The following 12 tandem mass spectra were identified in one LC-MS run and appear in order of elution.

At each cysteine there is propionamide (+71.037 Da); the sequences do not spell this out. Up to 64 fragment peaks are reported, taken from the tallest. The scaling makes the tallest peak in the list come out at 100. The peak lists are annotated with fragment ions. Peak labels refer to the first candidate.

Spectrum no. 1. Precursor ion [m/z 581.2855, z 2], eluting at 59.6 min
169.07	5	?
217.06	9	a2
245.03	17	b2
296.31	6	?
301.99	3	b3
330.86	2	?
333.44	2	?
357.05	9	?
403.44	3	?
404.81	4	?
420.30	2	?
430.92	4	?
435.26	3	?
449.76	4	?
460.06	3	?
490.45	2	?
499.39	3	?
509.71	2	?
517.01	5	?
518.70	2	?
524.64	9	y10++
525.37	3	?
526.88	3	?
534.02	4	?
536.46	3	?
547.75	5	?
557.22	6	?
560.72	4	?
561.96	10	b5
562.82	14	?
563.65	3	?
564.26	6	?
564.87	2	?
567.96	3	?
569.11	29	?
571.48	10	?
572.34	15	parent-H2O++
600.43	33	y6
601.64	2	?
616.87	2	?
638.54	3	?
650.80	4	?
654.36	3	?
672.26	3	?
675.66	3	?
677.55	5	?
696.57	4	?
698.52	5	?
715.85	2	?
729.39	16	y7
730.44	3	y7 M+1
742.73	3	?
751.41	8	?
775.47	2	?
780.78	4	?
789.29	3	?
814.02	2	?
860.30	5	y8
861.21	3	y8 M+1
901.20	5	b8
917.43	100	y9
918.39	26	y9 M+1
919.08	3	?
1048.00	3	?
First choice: IMGMEPIEGGK
Estimated confidence: 0.99
Monoisotopic mass: 1160.5570 Da | Taxon: Eubacterium maltosivorans | Neutral mass: 1160.556 Da | Residues the ladder does not order: P6-E8, G9-K11

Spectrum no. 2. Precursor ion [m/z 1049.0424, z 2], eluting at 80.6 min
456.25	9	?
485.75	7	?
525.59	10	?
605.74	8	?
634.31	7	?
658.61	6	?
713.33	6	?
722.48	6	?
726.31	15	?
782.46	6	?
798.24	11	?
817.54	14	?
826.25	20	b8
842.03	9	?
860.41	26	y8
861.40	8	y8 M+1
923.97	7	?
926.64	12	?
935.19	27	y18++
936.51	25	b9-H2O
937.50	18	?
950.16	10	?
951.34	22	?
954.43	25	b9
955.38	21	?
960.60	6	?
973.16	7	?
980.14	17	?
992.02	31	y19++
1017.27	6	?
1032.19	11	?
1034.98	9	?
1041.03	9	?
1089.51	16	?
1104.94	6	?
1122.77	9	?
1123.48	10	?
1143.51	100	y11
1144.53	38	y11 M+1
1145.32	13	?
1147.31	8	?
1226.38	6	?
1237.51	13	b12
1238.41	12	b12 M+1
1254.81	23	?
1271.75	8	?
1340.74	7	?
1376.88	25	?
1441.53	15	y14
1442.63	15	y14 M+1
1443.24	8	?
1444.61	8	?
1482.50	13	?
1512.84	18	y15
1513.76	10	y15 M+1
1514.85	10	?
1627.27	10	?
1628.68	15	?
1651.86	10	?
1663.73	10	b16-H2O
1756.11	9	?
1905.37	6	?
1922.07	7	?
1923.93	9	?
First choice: DLKIDAGLQPADEDTVVAAR
Estimated confidence: 0.99
Monoisotopic mass: 2096.0750 Da | Taxon: Eubacterium maltosivorans | Neutral mass: 2096.070 Da | Residues the ladder does not order: K3-D5, G7-L8, P10-D12, E13-R20

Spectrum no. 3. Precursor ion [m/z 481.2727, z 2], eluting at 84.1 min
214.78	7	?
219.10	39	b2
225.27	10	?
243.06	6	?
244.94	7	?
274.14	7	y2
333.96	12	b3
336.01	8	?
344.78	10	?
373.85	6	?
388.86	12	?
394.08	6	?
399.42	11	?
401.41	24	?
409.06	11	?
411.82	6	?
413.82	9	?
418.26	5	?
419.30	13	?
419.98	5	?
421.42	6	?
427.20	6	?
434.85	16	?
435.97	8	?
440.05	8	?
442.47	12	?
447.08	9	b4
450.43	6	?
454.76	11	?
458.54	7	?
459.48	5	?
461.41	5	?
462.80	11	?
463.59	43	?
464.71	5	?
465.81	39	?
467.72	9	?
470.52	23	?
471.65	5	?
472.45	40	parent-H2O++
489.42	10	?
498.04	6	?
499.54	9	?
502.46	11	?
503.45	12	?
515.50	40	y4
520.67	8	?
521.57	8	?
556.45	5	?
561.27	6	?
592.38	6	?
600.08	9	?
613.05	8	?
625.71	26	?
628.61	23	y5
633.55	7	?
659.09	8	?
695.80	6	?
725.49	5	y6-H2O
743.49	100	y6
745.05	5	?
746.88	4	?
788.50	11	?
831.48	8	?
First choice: AFDIQIVR
Estimated confidence: 0.85
Monoisotopic mass: 960.5393 Da | Taxon: Eubacterium maltosivorans | Neutral mass: 960.531 Da | Residues the ladder does not order: A1-F2, Q5-I6, V7-R8

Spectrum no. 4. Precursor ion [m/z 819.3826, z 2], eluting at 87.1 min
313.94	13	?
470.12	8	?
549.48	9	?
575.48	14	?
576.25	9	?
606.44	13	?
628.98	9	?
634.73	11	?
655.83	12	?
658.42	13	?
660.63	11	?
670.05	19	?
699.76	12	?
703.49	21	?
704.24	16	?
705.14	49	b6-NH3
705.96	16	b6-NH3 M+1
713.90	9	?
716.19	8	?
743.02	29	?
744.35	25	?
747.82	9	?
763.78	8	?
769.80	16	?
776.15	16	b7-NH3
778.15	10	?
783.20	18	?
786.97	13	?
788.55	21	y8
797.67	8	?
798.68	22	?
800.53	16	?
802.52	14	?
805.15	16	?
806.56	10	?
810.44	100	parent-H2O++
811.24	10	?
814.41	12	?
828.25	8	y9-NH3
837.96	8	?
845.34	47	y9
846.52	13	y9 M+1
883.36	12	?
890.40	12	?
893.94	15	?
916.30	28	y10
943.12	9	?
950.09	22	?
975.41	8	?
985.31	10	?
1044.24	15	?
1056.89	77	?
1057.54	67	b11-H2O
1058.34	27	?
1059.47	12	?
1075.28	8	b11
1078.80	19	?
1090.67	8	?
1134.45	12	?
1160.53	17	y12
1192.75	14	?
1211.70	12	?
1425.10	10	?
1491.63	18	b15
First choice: QFDSDEAGGAPFLGVK
Estimated confidence: 0.90
Monoisotopic mass: 1636.7733 Da | Taxon: Eubacterium maltosivorans | Neutral mass: 1636.751 Da | Residues the ladder does not order: Q1-S4, D5-E6, G9-P11, F12-V15

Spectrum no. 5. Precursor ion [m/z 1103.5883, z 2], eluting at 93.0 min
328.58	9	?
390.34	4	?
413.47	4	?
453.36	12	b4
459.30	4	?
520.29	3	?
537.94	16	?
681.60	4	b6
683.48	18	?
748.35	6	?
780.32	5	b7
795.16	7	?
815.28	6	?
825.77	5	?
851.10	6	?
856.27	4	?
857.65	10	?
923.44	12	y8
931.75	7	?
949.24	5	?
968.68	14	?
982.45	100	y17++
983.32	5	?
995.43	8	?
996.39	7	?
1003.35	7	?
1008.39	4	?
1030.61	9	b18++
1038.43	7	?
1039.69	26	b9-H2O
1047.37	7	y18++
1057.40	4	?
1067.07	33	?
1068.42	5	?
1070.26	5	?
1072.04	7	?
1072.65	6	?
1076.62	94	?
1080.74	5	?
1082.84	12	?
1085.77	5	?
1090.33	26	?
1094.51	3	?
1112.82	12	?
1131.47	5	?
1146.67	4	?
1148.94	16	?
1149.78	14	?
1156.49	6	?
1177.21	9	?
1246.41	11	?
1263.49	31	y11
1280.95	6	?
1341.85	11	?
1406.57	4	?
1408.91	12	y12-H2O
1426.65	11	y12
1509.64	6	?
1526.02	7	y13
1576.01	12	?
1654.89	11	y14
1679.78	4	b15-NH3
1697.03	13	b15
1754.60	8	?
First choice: LEPIVEVYNPEGEKVTYVK
Estimated confidence: 0.99
Monoisotopic mass: 2205.1569 Da | Taxon: Eubacterium maltosivorans | Neutral mass: 2205.162 Da | Residues the ladder does not order: P3-I4, N9-E11, G12-V15, T16-V18

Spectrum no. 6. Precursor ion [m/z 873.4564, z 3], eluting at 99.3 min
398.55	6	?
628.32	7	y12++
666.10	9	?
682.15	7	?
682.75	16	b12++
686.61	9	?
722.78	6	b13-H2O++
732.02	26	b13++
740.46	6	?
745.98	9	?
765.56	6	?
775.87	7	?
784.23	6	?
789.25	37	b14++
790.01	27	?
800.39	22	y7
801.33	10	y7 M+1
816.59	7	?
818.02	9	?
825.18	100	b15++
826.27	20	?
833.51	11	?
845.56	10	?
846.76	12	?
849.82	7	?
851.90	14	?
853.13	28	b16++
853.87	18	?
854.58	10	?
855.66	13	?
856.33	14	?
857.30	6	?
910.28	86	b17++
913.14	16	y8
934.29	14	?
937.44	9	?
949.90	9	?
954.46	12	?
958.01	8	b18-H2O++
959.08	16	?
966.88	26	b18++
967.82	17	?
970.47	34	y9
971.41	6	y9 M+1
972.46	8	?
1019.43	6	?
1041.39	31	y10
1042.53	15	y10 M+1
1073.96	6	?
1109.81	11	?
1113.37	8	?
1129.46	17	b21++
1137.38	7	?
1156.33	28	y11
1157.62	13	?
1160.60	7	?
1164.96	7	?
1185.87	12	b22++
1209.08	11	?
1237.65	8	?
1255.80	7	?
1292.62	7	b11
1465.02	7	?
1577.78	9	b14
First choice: KGDKIVNMNYEAVDAGINPDILTK
Estimated confidence: 0.90
Monoisotopic mass: 2617.3422 Da | Taxon: Eubacterium maltosivorans | Neutral mass: 2617.347 Da | Residues the ladder does not order: K1-E11, P19-I21, T23-K24

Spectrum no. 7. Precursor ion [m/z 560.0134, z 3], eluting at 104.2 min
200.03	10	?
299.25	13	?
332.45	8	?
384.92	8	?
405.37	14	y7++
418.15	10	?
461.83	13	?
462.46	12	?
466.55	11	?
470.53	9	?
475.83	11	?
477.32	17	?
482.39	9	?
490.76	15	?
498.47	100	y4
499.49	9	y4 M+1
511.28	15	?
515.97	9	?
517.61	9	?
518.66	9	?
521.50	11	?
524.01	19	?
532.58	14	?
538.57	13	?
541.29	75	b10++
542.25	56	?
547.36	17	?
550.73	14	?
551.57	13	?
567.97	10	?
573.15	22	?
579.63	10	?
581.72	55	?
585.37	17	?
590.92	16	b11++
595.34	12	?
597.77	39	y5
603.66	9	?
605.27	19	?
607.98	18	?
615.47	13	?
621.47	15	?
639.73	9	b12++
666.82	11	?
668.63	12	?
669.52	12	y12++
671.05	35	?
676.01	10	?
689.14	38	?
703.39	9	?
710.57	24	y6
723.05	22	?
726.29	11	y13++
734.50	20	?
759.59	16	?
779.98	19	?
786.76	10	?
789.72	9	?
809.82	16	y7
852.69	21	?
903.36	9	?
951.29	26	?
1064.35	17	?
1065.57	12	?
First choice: QVLADKDVVIVPILR
Estimated confidence: 0.99
Monoisotopic mass: 1677.0189 Da | Taxon: Eubacterium maltosivorans | Neutral mass: 1677.018 Da | Residues the ladder does not order: Q1-V2, A4-V8, I13-R15

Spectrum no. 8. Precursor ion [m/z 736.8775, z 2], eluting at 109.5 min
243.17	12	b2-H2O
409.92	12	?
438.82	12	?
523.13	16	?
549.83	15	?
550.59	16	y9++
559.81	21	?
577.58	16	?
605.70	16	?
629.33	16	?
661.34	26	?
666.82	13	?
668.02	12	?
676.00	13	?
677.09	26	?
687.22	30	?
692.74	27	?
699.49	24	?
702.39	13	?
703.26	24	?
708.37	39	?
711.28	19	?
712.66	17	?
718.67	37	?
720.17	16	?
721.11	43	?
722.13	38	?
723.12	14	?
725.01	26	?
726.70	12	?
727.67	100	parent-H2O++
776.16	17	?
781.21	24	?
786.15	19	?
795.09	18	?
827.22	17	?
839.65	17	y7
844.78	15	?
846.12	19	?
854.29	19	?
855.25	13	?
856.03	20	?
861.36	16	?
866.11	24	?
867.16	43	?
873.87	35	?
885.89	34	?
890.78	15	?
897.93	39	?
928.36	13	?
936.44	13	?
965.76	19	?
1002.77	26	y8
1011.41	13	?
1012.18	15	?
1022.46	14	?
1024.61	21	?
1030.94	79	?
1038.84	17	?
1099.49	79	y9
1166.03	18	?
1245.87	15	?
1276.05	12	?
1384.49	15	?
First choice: EMIPYYPLGVYK
Estimated confidence: 0.90
Monoisotopic mass: 1471.7421 Da | Taxon: Eubacterium maltosivorans | Neutral mass: 1471.740 Da | Residues the ladder does not order: E1-I3, Y6-K12

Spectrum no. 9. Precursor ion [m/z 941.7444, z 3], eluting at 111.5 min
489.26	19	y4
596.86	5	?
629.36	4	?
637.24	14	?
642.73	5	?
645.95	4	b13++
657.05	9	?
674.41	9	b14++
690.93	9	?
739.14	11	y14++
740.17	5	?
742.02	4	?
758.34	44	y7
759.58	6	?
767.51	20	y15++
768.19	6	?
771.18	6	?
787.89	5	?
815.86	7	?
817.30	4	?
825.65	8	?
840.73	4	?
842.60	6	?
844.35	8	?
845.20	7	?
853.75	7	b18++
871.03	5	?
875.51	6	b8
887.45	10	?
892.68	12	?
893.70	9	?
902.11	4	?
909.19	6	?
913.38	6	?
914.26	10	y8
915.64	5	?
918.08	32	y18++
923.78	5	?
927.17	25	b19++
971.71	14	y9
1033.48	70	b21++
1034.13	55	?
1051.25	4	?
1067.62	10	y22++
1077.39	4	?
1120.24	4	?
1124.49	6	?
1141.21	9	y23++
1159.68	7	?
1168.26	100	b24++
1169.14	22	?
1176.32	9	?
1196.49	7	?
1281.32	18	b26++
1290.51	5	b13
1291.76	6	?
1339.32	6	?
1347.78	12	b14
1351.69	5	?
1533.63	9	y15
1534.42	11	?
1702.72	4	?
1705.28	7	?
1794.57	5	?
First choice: SFGNHFGQGGPGFGPFGGFGRPGDPEDE
Estimated confidence: 0.90
Monoisotopic mass: 2822.2110 Da | Taxon: Eubacterium maltosivorans | Neutral mass: 2822.211 Da | Residues the ladder does not order: S1-H5, G7-Q8, P11-F13, P15-G18, P22-D24, P25-E26, D27-E28

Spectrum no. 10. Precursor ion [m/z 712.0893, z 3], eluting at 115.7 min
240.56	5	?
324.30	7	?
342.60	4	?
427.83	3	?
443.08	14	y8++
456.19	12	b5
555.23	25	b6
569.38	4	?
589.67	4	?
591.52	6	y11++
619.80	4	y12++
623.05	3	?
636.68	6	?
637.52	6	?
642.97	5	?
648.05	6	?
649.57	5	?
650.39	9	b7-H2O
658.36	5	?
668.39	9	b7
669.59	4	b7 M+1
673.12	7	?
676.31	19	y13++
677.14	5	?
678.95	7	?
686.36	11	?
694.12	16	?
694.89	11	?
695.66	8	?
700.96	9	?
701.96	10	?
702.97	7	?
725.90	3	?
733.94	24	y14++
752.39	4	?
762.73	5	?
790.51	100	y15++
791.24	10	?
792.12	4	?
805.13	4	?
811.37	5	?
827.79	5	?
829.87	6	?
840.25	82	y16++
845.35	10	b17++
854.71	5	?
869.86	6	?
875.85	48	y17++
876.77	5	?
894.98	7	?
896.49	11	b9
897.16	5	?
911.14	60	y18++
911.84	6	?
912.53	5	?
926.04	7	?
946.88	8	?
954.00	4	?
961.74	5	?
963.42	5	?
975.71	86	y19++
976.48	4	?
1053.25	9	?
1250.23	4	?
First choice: ALEAAVIDLGIIAGQRPVVTK
Estimated confidence: 0.99
Monoisotopic mass: 2133.2521 Da | Taxon: Eubacterium maltosivorans | Neutral mass: 2133.246 Da | Residues the ladder does not order: A1-L2, I11-A13, G14-P17, V18-K21

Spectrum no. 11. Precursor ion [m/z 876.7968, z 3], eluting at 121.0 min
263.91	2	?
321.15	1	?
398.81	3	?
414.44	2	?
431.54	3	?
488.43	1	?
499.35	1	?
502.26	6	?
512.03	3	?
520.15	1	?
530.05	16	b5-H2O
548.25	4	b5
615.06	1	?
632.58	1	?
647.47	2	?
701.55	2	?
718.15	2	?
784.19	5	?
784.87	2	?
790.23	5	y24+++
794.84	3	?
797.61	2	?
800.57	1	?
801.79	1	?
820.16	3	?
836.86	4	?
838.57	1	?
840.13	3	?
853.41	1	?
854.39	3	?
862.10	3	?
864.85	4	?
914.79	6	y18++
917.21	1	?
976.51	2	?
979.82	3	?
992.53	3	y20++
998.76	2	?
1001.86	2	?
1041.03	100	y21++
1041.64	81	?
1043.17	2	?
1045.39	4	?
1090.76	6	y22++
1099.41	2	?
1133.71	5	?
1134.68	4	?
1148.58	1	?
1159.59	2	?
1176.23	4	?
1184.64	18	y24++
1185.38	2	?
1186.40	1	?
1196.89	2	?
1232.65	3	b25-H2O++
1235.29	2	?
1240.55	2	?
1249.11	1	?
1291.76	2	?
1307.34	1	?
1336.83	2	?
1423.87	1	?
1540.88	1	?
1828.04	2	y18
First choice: METSVPGVYAIGDIVATAQLAHVASK
Estimated confidence: 0.90
Monoisotopic mass: 2627.3629 Da | Taxon: Eubacterium maltosivorans | Neutral mass: 2627.369 Da | Residues the ladder does not order: M1-E2, T3-S4, G7-V8, Y9-K26

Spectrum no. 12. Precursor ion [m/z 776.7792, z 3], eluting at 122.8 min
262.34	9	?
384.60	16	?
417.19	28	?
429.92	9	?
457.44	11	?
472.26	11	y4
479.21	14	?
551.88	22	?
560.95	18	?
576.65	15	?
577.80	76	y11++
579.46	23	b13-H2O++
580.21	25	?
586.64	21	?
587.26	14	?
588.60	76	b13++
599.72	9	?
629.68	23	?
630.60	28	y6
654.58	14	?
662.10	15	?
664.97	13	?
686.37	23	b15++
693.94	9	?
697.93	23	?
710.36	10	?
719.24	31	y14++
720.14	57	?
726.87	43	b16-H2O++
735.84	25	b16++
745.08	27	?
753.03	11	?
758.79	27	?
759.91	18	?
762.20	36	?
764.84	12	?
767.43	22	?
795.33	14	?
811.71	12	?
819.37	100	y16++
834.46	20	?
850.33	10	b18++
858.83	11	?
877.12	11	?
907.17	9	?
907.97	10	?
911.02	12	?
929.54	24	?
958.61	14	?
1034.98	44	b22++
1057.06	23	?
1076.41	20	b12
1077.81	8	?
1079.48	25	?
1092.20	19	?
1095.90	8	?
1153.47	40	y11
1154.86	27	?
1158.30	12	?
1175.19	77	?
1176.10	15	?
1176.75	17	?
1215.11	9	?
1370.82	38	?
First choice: TAIGSFGGSLANVPVVDLGTIVIK
Estimated confidence: 0.90
Monoisotopic mass: 2327.3100 Da | Taxon: Eubacterium maltosivorans | Neutral mass: 2327.316 Da | Residues the ladder does not order: T1-G8, S9-L10, A11-N12, P14-V15, D17-L18, G19-T20, I21-V22, I23-K24

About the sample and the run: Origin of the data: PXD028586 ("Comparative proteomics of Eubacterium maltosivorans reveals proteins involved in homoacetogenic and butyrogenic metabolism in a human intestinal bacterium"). Sample origin: Eubacterium maltosivorans. Eubacterium maltosivorans, a human intestinal acetogen, was grown on lactate plus acetate, on H2/CO2, or on glucose to find proteins involved in lactate use and in the Wood-Ljungdahl pathway. Cell proteomes from each growth condition (three biological replicates each) were compared. Cells harvested at late exponential phase; in-stage-tip preparation with DTT reduction, acrylamide alkylation, on-tip trypsin digestion on C18 membranes; nanoLC-MS/MS on an LTQ-Orbitrap XL. Experimental condition: material: cells; time: late exponential phase. Digestion protease: trypsin. Ion dissociation was performed by CID. MS2 resolution: low (0.5 m/z tolerance).